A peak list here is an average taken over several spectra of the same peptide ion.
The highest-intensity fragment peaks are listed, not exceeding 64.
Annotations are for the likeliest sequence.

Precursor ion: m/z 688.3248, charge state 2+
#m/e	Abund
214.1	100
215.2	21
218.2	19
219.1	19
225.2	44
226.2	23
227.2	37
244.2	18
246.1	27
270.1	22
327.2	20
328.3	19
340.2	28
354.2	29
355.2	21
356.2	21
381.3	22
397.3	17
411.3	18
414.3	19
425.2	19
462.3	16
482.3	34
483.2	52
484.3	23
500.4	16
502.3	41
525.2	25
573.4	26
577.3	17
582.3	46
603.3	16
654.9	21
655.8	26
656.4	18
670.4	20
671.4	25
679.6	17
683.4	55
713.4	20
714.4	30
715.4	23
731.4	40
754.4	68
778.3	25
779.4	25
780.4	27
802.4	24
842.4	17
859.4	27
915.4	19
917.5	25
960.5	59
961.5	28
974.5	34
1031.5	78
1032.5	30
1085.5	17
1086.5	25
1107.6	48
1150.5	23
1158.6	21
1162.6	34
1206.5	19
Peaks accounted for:
| m/z | ion |
|---|---|
| 227.2 | y2+ +AH |
| 340.2 | y3+ +L |
| 411.3 | y4+ +A |
| 525.2 | y5+ +N |
| 582.3 | y6+ +G |
| 683.4 | y7+ +T |
| 754.4 | y8+ +A |
| 917.5 | y9+ +Y |
| 974.5 | y10+ +G |
| 1031.5 | y11+ +G |
| 1162.6 | y12+ +M |
| 214.1 | b2+ +VN |
| 327.2 | b3-H2O+ |
| 679.6 | precursor-H2O++ |
| 1032.5 | y11+ 13C |
Rank 1: VNMGGYATGNALAH (prob. 99%)
PTMs: none; Chemical formula: C58H90N18O19S; Calculated mass: 1374.6350 Da; Matched intensity: 33%

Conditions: The sample comes from Escherichia coli. The technique used to fragment the peptides was HCD. Fragment m/z values are accurate only to about 0.5.